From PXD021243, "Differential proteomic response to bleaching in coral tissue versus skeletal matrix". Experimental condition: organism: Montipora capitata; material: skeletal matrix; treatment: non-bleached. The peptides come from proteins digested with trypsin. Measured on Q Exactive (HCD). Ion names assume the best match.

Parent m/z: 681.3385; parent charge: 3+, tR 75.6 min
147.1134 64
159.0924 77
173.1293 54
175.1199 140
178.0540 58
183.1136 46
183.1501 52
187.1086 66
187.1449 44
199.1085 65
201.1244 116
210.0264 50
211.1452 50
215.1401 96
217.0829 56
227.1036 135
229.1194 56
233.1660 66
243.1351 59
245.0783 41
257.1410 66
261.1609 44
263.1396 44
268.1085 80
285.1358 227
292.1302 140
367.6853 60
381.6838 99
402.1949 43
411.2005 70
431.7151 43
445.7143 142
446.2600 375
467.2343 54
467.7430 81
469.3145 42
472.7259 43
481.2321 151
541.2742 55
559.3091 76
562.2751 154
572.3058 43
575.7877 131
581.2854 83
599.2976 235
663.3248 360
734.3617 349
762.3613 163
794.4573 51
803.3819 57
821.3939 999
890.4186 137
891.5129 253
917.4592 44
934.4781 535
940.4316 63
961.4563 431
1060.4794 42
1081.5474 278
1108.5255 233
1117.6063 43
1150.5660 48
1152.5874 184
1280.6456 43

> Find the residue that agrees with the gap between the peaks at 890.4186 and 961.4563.
Peak-to-peak difference 71.0377; matches alanine (A), residue mass 71.0371.

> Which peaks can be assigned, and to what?
821.3939,y7
934.4781,y8
961.4563,b9
663.3248,y5
734.3617,y6
1081.5474,y9
599.2976,b6
1108.5255,b10
285.1358,b2
1152.5874,y10
762.3613,b7
562.2751,y4
481.2321,b9++
445.7143,b8++
175.1199,y1
292.1302,internal-YQ
890.4186,b8
201.1244,internal-TV
381.6838,b7++
581.2854,b6-H2O
467.7430,y8++
411.2005,y7++
233.1660,internal-FL-CO
257.1410,a2
367.6853,y6++
803.3819,y7-H2O
541.2742,y9++
173.1293,internal-TV-CO
183.1136,internal-TV-H2O
261.1609,internal-FL
263.1396,internal-VY
917.4592,y8-NH3
402.1949,y7-H2O++
1280.6456,y11

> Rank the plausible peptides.
FHGGTVYQAFLSATSYHR (99%)

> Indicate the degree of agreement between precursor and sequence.
The calculated m/z is 681.3341, so the error is +6.4 ppm.

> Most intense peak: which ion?
That's y7 at m/z 821.3939, in other words the last 7 residues (SATSYHR), charge 1+.

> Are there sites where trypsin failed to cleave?
It has none.

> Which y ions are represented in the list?
y1, y4, y5, y6, y7, y8, y9, y10 and y11.